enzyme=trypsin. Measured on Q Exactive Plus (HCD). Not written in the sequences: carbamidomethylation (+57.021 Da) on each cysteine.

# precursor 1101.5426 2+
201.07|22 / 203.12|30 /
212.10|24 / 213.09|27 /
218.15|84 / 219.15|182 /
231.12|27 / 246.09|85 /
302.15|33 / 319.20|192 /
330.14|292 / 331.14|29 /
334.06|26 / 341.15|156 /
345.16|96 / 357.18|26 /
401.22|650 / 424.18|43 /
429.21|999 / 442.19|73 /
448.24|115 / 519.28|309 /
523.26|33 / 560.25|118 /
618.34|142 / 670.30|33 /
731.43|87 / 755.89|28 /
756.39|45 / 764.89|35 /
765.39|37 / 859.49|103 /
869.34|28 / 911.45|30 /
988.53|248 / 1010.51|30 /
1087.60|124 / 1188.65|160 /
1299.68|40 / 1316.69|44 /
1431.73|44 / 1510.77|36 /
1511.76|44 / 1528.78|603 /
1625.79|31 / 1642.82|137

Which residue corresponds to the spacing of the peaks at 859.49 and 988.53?
Measured gap 129.04 versus residue mass 129.04: a match to glutamate (E).

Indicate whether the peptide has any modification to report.
Yes. Reportable: cyclisation to pyroglutamate on the N-terminus.

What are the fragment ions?
internal VM-28 203.12 | internal NP 212.10 | internal PD 213.09 | y2 218.15 | internal VM 231.12 | internal MN 246.09 | a3 302.15 | y3 319.20 | b3 330.14 | internal PDQ 341.15 | internal VMN 345.16 | a4 401.22 | b4 429.21 | internal PDQT 442.19 | y4 448.24 | y5 519.28 | b5 560.25 | y6 618.34 | internal PDQTVE 670.30 | y7 731.43 | y14-18^2 755.89 | y14-18^2 M+1 756.39 | y14^2 764.89 | y14^2 M+1 765.39 | y8 859.49 | b8-17 869.34 | y9 988.53 | y18^2 1010.51 | y10 1087.60 | y11 1188.65 | y12-17 1299.68 | y12 1316.69 | y13 1431.73 | y14-18 1510.77 | y14-17 1511.76 | y14 1528.78 | y15-17 1625.79 | y15 1642.82

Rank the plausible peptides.
(pyro)-QAFVMNPDQTVEQLVAETAK [99%]

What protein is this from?
Elongation factor Ts (tsf, B8GWS2), residues 255 to 274.

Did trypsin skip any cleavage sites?
None.

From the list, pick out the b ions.
b3, b4 and b5.